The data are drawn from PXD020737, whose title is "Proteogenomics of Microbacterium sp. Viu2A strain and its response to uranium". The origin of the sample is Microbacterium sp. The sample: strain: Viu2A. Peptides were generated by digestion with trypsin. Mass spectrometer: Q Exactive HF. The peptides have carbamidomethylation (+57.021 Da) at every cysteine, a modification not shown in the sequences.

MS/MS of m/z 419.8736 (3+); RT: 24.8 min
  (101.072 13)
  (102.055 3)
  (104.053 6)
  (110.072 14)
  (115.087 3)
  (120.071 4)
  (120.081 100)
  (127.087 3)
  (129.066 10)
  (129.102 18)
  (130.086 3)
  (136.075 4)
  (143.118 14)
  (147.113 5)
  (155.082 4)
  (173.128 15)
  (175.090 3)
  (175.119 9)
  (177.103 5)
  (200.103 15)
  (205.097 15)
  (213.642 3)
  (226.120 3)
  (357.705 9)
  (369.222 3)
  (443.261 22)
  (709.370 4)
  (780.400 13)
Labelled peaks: y1 (147.11) | y4 (443.26) | y6 (709.37) | y7 (780.40) | b2 (205.10) | y1-H2O (129.10) | y1-NH3 (130.09) | a2 (177.10) | GA internal (129.07) | QA internal (200.10) | PQ internal (226.12) | Imm-Q (101.07) | Imm-E (102.06) | Imm-M (104.05) | Imm-H (110.07) | Imm-F (120.08)
Peptide matches: {"FGAAMAEHPQAK": "probable, 90%"}
Mods: none
Calculated monoisotopic mass: 1256.5972 Da
Matched intensity: 77%
Bonds covered: 5 of 11